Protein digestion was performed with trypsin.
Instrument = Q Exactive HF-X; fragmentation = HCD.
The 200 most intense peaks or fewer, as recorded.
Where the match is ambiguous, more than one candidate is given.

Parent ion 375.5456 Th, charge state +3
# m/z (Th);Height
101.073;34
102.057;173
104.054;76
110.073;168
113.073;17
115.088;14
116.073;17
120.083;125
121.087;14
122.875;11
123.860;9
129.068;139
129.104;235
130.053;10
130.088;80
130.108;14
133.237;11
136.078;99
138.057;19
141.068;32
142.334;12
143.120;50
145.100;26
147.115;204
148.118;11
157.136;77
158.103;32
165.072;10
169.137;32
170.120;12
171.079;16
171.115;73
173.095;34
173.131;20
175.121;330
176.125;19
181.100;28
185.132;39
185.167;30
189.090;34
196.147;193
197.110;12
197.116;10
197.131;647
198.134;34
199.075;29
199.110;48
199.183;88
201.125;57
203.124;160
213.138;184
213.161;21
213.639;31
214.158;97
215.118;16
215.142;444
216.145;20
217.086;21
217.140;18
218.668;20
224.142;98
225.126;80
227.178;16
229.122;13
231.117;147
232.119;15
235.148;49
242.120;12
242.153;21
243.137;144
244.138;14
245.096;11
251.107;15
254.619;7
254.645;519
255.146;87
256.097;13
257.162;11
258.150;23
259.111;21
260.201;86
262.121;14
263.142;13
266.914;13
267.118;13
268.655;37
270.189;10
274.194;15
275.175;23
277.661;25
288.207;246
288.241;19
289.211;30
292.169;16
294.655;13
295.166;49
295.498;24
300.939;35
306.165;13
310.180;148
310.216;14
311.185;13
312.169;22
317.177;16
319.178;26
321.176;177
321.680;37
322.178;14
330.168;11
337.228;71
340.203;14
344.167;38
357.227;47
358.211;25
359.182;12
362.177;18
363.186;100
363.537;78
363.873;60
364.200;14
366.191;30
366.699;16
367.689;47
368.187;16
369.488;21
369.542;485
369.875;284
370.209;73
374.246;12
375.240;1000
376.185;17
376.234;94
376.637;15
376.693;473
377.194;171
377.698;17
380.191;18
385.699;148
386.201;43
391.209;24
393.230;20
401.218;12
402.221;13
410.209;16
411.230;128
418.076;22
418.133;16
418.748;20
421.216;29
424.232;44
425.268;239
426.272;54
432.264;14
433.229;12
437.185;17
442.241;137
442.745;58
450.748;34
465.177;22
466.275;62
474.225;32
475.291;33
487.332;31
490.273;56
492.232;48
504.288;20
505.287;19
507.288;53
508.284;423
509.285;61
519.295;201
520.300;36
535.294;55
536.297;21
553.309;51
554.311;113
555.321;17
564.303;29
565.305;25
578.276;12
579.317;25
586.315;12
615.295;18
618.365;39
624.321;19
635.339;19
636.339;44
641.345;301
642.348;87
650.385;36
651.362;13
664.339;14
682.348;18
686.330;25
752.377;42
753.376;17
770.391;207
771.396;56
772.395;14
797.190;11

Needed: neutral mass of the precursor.
The neutral mass is 1123.615 Da, from (m/z − 1.00728) × 3.

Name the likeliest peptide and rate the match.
{"QIIESEHLR": "very strong, 99%"}

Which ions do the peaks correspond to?
y1 (175.12); y2 (288.21); y3 (425.27); y3++ (213.14); y4 (554.31); y4++ (277.66); y5 (641.35); y5++ (321.18); y6 (770.39); y6++ (385.70); y7++ (442.24); y7+++ (295.17); b2 (242.15); y4-H2O++ (268.66); y5-NH3 (624.32); y5-H2O++ (312.17); y6-H2O (752.38); y8-NH3++ (490.27); b2-H2O (224.14); b2-NH3 (225.13); b3-H2O (337.23); b4-H2O (466.28); b5-H2O (553.31); b6-H2O (682.35); b7-H2O++ (410.21); a1 (101.07); a2 (214.16); precursor-H2O+++ (369.54); IES internal (330.17); imm E (102.06); imm H (110.07); y1 iso1 (176.13); y3++ iso1 (213.64); y2 iso1 (289.21); y7+++ iso1 (295.50); y5++ iso1 (321.68); precursor-H2O+++ iso1 (369.88); precursor-H2O+++ iso2 (370.21); y6++ iso1 (386.20); y3 iso1 (426.27); y7++ iso1 (442.75); y5 iso1 (642.35); y6-H2O iso1 (753.38); y6 iso1 (771.40); y6 iso2 (772.40)